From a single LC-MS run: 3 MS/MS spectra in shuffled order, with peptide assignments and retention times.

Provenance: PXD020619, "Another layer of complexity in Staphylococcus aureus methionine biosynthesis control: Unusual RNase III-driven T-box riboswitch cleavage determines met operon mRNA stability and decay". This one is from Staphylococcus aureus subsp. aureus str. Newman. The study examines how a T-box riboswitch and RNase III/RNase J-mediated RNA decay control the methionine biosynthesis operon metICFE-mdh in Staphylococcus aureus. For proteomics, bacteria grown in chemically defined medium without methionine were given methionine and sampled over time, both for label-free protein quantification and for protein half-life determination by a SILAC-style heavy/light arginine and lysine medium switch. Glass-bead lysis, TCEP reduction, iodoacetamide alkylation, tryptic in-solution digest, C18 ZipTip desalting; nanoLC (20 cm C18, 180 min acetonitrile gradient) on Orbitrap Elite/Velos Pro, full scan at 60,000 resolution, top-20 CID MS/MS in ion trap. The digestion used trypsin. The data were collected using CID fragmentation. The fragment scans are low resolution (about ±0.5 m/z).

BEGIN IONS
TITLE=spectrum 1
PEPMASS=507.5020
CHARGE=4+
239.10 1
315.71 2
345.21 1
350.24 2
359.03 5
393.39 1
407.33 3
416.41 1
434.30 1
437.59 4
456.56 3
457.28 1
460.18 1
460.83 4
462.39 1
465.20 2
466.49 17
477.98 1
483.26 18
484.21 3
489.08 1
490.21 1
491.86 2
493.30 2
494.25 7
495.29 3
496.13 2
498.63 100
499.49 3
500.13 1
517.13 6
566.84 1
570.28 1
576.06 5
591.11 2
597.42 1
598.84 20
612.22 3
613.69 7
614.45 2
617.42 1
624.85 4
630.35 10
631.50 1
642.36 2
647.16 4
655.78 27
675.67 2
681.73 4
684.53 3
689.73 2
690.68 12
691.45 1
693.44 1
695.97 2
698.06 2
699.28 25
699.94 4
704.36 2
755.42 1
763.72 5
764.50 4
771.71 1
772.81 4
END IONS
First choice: HTPFFSNYR[Label:13C(6)15N(4)]PQFYFR[Label:13C(6)15N(4)]
P(correct): 0.99
Runners-up: none in contention
Explained peaks:
  483.26 b_4
  484.21 b_4 13C
  598.84 y_8++
  630.35 b_5
  631.50 b_5 13C
  655.78 y_9++
  690.68 y_10-H2O++ or y_10-NH3++
  699.28 y_10++ or b_6-H2O
Recorded at 86.7 min

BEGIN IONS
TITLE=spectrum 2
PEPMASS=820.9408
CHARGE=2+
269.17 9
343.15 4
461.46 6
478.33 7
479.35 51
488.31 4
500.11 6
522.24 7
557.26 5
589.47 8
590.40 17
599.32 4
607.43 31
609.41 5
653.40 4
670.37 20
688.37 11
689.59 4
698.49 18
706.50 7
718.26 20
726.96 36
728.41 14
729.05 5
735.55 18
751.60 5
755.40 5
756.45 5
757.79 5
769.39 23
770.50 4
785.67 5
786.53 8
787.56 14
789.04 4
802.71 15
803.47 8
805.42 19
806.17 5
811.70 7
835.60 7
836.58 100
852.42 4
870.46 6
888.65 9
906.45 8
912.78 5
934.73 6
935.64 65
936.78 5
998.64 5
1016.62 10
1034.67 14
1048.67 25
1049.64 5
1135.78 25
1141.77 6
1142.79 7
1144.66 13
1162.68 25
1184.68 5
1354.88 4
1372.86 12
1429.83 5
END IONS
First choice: STGPYSLVTQQPLGGK[Label:13C(6)15N(2)]
P(correct): 0.99
Runners-up: none in contention
Explained peaks:
  269.17 y_3
  343.15 b_4
  461.46 y_5-H2O
  478.33 a_5
  479.35 y_5
  488.31 b_5-H2O
  589.47 y_6-H2O
  590.40 y_6-NH3
  607.43 y_6
  688.37 b_7-H2O
  698.49 y_13++
  706.50 b_7
  726.96 y_14++
  735.55 y_7
  787.56 b_8-H2O
  805.42 b_8
  836.58 y_8
  888.65 b_9-H2O
  906.45 b_9
  935.64 y_9
  936.78 y_9 13C
  1016.62 b_10-H2O
  1034.67 b_10
  1048.67 y_10
  1049.64 y_10 13C
  1135.78 y_11
  1144.66 b_11-H2O
  1162.68 b_11
  1354.88 b_13-H2O
  1372.86 b_13
  1429.83 b_14
Recorded at 77.9 min

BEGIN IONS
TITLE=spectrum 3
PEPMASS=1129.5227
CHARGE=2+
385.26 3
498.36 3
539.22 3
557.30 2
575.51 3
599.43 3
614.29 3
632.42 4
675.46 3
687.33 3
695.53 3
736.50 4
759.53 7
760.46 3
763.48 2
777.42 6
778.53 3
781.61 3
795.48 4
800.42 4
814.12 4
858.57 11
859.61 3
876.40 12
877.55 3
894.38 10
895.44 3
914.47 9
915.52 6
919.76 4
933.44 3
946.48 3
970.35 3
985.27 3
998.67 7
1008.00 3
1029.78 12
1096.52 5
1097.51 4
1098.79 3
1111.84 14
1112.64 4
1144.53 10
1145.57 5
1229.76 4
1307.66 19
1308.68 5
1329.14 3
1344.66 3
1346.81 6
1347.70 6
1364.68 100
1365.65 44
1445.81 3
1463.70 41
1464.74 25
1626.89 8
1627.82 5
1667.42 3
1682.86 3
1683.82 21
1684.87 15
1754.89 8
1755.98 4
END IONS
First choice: MIGTTAGYVGYDDNSNTLTEK[Label:13C(6)15N(2)]
P(correct): 0.99
Runners-up: none in contention
Explained peaks:
  498.36 y_4
  557.30 b_6-H2O
  599.43 y_5
  614.29 b_7-H2O
  632.42 b_7
  695.53 y_6-H2O
  777.42 b_8-H2O
  778.53 b_8-H2O 13C
  795.48 b_8
  800.42 y_7
  814.12 y_14++
  876.40 b_9-H2O
  877.55 b_9-H2O 13C
  894.38 b_9
  895.44 b_9 13C
  914.47 y_8
  915.52 y_8 13C
  933.44 b_10-H2O
  1096.52 b_11-H2O
  1097.51 b_11-H2O 13C
  1144.53 y_10
  1145.57 y_10 13C
  1307.66 y_11
  1308.68 y_11 13C
  1344.66 b_13
  1347.70 y_12-NH3
  1364.68 y_12
  1365.65 y_12 13C
  1445.81 y_13-H2O
  1463.70 y_13
  1464.74 y_13 13C
  1626.89 y_14
  1627.82 y_14 13C
  1683.82 y_15
  1684.87 y_15 13C
  1754.89 y_16
  1755.98 y_16 13C
Recorded at 83.4 min